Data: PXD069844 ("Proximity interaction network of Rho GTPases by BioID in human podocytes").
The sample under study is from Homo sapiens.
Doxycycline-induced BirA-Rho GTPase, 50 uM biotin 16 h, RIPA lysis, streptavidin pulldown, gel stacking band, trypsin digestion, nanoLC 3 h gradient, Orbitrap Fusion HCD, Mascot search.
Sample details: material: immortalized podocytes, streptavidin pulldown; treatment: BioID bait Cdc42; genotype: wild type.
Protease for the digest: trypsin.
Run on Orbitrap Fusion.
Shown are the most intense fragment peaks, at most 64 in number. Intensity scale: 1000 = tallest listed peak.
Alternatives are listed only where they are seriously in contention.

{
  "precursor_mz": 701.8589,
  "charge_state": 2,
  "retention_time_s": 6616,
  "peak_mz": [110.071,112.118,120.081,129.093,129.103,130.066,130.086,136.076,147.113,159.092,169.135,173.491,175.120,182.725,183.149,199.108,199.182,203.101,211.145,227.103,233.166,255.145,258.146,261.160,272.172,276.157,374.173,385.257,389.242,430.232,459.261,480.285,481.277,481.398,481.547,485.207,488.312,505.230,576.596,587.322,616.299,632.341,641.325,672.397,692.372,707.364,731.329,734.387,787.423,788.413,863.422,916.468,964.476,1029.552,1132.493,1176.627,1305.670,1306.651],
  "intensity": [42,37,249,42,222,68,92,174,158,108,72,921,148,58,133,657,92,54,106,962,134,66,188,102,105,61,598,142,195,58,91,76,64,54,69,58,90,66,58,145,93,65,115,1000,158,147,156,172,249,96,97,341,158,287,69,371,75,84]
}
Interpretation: PEFLEDPSVLT[+27.9949]K [0.90]
Molecular formula: C64H99N13O22
Intensity explained: 60%
Backbone bonds with an ion: 10 of 11
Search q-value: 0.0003
Annotated peaks:
m/z 147.11: y1
m/z 276.16: y2
m/z 389.24: y3
m/z 488.31: y4
m/z 672.40: y6
m/z 787.42: y7
m/z 916.47: y8
m/z 1029.55: y9
m/z 1176.63: y10
m/z 1305.67: y11
m/z 227.10: b2
m/z 374.17: b3
m/z 616.30: b5
m/z 731.33: b6
m/z 129.10: y1-H2O
m/z 130.09: y1-NH3
m/z 258.15: y2-H2O
m/z 199.11: a2
m/z 233.17: internal-FL-CO
m/z 261.16: internal-FL
m/z 505.23: internal-FLED
m/z 120.08: imm(F)